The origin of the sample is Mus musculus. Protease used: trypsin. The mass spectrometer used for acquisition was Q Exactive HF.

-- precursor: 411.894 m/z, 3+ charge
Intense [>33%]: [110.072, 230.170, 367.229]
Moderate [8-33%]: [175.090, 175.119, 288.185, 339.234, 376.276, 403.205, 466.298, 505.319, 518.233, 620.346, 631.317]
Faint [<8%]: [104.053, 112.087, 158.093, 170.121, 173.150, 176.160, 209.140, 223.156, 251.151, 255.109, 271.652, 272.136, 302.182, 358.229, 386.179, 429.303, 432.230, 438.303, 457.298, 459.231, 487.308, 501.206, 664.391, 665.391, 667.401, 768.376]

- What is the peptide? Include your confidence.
  (tmt)-HVHLDNNR (confident, 99%)

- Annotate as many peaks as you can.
  175.119 -> y1+, 403.205 -> y3+, 518.233 -> y4+, 631.317 -> y5+, 768.376 -> y6+, 367.229 -> b1+, 466.298 -> b2+, 302.182 -> b3++, 158.093 -> y1-NH3+, 272.136 -> y2-NH3+, 386.179 -> y3-NH3+, 501.206 -> y4-NH3+, 339.234 -> a1+, 438.303 -> a2+, 223.156 -> int(HL-CO), 251.151 -> int(HL), 110.072 -> imm(H), 112.087 -> imm(R-NH3), 230.170 -> intact tag